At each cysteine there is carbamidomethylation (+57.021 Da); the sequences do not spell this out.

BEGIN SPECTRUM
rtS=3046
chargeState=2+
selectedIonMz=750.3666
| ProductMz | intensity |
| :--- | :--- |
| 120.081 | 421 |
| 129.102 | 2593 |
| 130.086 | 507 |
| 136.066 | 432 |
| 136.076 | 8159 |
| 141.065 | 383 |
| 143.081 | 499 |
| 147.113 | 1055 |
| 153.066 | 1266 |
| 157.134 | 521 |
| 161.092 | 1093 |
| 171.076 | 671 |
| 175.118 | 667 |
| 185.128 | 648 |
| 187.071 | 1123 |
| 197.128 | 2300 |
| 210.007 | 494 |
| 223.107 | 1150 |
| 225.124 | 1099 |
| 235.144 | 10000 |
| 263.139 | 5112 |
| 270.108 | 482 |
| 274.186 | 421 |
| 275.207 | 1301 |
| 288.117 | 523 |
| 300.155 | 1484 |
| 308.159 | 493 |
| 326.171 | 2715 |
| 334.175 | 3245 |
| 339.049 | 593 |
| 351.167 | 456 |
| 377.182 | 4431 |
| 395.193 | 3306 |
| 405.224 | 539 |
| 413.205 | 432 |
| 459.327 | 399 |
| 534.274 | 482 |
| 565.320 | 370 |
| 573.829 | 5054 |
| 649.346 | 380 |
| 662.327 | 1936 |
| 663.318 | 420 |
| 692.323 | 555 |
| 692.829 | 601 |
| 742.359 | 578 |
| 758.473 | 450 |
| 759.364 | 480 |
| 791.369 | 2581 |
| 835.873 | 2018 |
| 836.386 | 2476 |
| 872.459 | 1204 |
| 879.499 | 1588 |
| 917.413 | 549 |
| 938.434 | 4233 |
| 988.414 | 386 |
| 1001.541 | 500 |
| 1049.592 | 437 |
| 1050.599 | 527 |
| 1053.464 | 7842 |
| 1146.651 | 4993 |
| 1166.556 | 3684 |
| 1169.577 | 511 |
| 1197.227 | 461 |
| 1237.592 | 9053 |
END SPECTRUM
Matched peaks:
120.081,imm F
136.076,imm Y
157.134,int(AL-CO)
175.118,y1
185.128,int(AL)
235.144,a2
263.139,b2
274.186,y2
300.155,int(ALD)
334.175,b3
405.224,y3
534.274,y4
662.327,y5
791.369,y6
938.434,y7
1053.464,y8
1166.556,y9
1237.592,y10
Call: YVALDFEQEMVR
Reliability: confident
PTMs: none
Elemental formula: C67H102N16O21S
Precursor error: +4.0 ppm
Intensity explained: 53%
Species: Homo sapiens

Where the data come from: The sample was taken from Homo sapiens. Dissociation method: HCD.